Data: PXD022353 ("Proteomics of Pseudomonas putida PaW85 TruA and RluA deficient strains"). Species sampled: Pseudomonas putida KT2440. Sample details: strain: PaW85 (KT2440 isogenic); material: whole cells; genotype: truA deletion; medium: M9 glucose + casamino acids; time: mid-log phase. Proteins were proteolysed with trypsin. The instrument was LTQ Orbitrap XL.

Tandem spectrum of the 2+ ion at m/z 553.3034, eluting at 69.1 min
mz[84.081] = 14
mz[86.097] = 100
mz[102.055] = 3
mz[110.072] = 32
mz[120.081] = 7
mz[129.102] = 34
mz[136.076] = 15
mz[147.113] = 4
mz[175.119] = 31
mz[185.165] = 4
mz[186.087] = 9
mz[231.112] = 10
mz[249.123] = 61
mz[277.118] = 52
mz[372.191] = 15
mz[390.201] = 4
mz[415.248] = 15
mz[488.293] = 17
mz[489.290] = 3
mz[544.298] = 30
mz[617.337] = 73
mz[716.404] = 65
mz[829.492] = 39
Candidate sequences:
* EFLVENAKR 0.99
Modified residues: none; Monoisotopic mass: 1104.5928 Da; Mass error: -0.5 ppm; Share of listed intensity explained: 84%; Bond coverage: 5 of 8; Protein: Peptidyl-prolyl cis-trans isomerase (fklB-I, Q88Q14); Residues: 86-94; Species: Pseudomonas putida; Order not shown by the fragments: E1-F2, N6-K8
Annotation: 84.081 K-NH3 immonium, 86.097 L/I immonium, 102.055 a1, 120.081 F immonium, 175.119 y1, 186.087 int NA, 249.123 a2, 277.118 b2, 372.191 b3-H2O, 390.201 b3, 415.248 y7²⁺, 488.293 y4, 544.298 precursor-H2O²⁺, 617.337 y5, 716.404 y6, 829.492 y7